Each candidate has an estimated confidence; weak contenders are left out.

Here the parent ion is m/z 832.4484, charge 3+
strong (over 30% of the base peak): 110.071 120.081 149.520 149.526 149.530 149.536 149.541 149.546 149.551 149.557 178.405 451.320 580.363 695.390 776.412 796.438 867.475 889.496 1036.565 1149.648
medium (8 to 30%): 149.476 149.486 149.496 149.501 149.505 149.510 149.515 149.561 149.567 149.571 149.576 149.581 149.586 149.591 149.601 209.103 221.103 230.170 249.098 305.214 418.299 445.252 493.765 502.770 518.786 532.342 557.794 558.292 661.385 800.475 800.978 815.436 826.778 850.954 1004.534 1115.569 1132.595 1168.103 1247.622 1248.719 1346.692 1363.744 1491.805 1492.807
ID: (tmtpro)-LNEDIFIVDQHATDEK(tmtpro)
Estimated confidence: 99%
Also possible: none close
Modified residues: a TMTpro tag on the N-terminus and a TMTpro tag on K16 | Theoretical neutral mass: 2494.3201 Da | Precursor mass error: +1.3 ppm | Intensity explained: 55% | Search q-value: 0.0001 | Protein match: Mismatch repair endonuclease PMS2 (PMS2, P54278) | Precursor neutral mass: 2494.323 Da | Stretches of unproven order: none
Peaks accounted for:
110.071	Imm-H
120.081	Imm-F
209.103	int HA
305.214	cleaved tag
418.299	b1
451.320	y1
493.765	y6-H2O^2+
502.770	y6^2+
532.342	b2
557.794	y7-H2O^2+
558.292	y7-NH3^2+
580.363	y2
661.385	b3
695.390	y3
776.412	b4
796.438	y4
826.778	p-NH3^3+
867.475	y5
889.496	b5
1004.534	y6
1036.565	b6
1115.569	y7-NH3
1132.595	y7
1149.648	b7
1247.622	y8
1248.719	b8
1346.692	y9
1363.744	b9
1491.805	b10
1492.807	b10 M+1

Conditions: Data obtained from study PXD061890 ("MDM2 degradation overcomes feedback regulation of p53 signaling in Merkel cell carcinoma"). Species sampled: Homo sapiens. Enzymatic digestion was performed using trypsin. Acquisition: HCD on Orbitrap Fusion Lumos.